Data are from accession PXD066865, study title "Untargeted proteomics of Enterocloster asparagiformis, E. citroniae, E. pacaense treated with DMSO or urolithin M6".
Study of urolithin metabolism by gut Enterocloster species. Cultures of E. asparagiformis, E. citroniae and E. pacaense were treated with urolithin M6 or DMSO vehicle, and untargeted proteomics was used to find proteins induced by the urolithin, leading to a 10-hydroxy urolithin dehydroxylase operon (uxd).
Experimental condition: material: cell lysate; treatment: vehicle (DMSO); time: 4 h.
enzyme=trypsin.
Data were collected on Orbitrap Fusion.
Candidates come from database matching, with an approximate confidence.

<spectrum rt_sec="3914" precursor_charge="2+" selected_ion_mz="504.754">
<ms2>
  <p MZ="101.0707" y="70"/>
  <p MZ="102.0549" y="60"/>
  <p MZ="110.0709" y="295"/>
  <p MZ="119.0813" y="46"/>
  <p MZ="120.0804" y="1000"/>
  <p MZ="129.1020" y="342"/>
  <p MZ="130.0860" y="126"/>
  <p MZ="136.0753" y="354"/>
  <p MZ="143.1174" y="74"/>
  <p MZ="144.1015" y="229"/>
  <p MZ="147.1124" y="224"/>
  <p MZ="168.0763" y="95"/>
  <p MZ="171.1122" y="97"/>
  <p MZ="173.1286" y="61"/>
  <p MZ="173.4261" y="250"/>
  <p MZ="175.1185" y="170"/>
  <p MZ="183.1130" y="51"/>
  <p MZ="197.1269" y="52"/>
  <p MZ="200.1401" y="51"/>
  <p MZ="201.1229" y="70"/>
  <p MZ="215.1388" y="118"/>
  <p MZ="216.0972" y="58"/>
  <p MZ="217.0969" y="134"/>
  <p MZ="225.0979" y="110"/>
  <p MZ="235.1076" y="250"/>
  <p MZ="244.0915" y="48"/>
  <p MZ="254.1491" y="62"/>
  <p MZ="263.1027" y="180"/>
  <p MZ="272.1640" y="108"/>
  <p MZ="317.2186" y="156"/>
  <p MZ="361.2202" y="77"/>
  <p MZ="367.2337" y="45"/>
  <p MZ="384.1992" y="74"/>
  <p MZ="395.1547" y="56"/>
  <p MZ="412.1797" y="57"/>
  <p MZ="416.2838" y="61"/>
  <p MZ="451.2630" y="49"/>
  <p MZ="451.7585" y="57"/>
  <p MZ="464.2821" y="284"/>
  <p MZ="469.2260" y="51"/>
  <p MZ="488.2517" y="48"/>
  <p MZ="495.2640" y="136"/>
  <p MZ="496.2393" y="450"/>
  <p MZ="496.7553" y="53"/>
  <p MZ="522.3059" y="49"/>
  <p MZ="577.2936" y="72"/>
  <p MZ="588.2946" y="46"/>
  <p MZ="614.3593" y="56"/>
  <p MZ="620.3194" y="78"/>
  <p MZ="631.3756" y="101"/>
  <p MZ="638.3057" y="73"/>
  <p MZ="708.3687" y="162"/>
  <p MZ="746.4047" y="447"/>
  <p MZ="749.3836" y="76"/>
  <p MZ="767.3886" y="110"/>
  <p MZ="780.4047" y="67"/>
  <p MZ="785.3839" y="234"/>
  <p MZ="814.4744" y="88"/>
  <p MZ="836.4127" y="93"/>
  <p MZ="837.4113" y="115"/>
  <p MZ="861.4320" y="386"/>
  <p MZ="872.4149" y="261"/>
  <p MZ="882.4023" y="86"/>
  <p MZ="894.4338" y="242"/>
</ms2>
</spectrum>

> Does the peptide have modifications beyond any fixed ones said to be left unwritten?
No, none.

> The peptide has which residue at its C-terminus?
K, lysine.

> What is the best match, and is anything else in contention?
FDDQSVGLK (prob. 99%)

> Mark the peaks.
147.1124 [y_1], 317.2186 [y_3], 416.2838 [y_4], 631.3756 [y_6], 746.4047 [y_7], 861.4320 [y_8], 263.1027 [b_2], 129.1020 [y_1-H2O], 130.0860 [y_1-NH3], 235.1076 [a_2], 496.2393 [precursor-NH3++], 101.0707 [Q immonium], 120.0804 [F immonium]
Likely also present: IGEGEAYLR (2+, m/z 504.26): 171.1122 [b_2], 175.1185 [y_1], 451.2630 [y_3], 522.3059 [y_4], 708.3687 [y_6], 837.4113 [y_7], 894.4338 [y_8]